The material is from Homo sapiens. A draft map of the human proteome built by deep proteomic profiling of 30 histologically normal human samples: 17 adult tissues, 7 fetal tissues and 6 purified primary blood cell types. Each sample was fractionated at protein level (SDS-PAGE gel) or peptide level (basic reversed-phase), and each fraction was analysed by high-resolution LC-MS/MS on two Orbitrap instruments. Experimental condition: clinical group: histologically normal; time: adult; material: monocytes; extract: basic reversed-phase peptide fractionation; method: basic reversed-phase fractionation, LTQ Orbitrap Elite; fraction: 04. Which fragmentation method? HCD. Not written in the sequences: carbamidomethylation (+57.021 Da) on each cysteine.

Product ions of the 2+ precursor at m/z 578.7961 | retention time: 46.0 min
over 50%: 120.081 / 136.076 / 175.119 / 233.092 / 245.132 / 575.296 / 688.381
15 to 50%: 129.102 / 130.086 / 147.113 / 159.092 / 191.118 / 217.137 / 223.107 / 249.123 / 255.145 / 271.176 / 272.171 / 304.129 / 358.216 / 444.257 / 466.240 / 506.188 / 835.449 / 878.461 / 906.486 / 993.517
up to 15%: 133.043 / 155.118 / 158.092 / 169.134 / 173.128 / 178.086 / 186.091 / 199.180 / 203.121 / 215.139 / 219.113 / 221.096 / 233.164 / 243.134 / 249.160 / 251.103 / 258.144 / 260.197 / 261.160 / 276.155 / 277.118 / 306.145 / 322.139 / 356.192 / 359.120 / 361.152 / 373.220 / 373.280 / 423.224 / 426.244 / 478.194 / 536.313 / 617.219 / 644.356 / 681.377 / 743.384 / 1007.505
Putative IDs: {"YSAFLMATPR": 0.99}
Monoisotopic mass: 1155.5747 Da; Precursor error: +2.6 ppm; Species: Homo sapiens; Measured neutral mass: 1155.578 Da; Stretches of unproven order: none
Peaks accounted for: imm. F (120.081), imm. Y (136.076), y(1)-NH3 (158.092), y(1) (175.119), int(AF-CO) (191.118), int(LM-CO) (217.137), int(AF) (219.113), a(2) (223.107), b(2)-H2O (233.092), int(FL-CO) (233.164), int(LM) (245.132), b(2) (251.103), y(2)-NH3 (255.145), int(FL) (261.160), y(2) (272.171), b(3)-H2O (304.129), int(SAF) (306.145), b(3) (322.139), y(3)-NH3 (356.192), y(3) (373.220), y(4)-H2O (426.244), y(4) (444.257), y(5) (575.296), y(6) (688.381), y(7) (835.449), y(8) (906.486), y(9) (993.517)